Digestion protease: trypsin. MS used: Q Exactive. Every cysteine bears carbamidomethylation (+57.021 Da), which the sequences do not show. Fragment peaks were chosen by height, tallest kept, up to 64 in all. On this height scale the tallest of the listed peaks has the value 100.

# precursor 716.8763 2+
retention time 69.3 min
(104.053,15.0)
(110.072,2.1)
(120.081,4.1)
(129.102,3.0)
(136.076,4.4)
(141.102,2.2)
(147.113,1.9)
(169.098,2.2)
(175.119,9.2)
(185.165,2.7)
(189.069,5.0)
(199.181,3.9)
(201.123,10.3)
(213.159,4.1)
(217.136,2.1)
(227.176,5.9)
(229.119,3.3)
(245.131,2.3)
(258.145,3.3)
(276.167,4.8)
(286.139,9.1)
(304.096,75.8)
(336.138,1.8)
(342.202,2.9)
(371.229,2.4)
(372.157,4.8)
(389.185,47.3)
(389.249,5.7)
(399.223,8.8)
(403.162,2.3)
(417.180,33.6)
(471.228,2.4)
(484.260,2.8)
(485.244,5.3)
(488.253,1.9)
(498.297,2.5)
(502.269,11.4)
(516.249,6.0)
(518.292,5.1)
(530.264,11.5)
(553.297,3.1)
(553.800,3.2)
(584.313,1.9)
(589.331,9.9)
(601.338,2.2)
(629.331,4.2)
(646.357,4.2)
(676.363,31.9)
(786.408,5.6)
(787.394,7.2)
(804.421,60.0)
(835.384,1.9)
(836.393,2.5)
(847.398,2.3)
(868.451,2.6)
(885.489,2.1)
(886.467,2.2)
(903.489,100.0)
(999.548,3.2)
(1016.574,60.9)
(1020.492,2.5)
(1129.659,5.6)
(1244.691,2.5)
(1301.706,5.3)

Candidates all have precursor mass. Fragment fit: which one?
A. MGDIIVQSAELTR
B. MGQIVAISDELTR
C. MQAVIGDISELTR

Answer: A
The b and y ions that match come to 17 for A, 8 for B and 6 for C.

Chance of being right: 99%
Annotated peaks:
y1 +R	175.119
y2 +T	276.167
y3 +L	389.249
y4 +E	518.292
y5 +A	589.331
y6 +S	676.363
y7 +Q	804.421
y8 +V	903.489
y9 +I	1016.574
y10 +I	1129.659
y11 +D	1244.691
y12 +G	1301.706
b2 +MG	189.069
b3 +D	304.096
b4 +I	417.180
b5 +I	530.264
b6 +V	629.331
y7-H2O	786.408
y7-NH3	787.394
y8-NH3	886.467
y9-NH3	999.548
a4	389.185
a5	502.269
a6	601.338
int(IV-CO)	185.165
int(II-CO)	199.181
int(DI-CO)	201.123
int(IV)	213.159
int(II)	227.176
int(DI)	229.119
int(GDI)	286.139
int(DII)	342.202
int(GDII)	399.223
immonium M	104.053